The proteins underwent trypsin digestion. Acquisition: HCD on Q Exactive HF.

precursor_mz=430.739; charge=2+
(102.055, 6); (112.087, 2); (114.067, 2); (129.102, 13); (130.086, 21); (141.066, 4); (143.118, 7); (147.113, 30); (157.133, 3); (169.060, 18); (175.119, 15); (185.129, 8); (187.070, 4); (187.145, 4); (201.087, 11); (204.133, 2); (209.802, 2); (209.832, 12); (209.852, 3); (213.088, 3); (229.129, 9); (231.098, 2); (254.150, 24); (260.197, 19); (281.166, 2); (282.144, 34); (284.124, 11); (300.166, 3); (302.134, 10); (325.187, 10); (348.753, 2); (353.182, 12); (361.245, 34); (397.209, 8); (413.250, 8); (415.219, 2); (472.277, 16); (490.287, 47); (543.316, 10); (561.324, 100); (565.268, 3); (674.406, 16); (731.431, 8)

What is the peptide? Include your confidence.
  EGLAETIK 99%

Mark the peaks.
147.113 -> y1 +K, 260.197 -> y2 +I, 361.245 -> y3 +T, 490.287 -> y4 +E, 561.324 -> y5 +A, 281.166 -> y5++, 674.406 -> y6 +L, 731.431 -> y7 +G, 187.070 -> b2 +EG, 129.102 -> y1-H2O, 130.086 -> y1-NH3, 472.277 -> y4-H2O, 543.316 -> y5-H2O, 169.060 -> b2-H2O, 282.144 -> b3-H2O, 353.182 -> b4-H2O, 102.055 -> a1, 157.133 -> int LA-CO, 185.129 -> int LA, 201.087 -> int AE, 213.088 -> int ET-H2O, 231.098 -> int ET, 284.124 -> int AET-H2O, 302.134 -> int AET, 415.219 -> int LAET

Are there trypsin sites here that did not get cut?
No, none.